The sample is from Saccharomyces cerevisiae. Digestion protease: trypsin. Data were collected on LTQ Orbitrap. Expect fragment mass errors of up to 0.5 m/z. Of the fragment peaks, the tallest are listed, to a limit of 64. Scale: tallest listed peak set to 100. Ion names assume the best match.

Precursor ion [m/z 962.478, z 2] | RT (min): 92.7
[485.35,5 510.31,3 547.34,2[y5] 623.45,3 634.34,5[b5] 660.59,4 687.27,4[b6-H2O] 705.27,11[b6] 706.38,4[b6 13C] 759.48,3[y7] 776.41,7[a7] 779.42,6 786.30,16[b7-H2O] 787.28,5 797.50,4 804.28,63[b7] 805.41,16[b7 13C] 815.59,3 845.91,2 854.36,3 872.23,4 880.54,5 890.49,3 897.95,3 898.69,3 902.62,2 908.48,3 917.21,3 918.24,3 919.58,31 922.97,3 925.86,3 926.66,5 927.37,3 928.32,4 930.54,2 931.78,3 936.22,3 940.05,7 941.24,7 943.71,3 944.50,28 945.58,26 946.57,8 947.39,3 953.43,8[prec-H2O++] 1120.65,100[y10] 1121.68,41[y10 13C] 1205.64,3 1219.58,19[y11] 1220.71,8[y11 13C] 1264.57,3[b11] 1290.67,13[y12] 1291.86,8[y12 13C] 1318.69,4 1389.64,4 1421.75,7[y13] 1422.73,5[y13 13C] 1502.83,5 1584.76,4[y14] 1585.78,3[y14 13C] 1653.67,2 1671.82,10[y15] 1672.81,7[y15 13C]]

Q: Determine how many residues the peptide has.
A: 17 amino acid residues.

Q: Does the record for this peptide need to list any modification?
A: Negative.

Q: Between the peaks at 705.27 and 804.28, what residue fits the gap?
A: A residue mass of 99.07, that of valine (V), matches the observed gap of 99.01.

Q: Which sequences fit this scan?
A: HDSYMAVPYTVITEGIK (0.99)

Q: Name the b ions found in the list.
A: b5, b6, b7 and b11.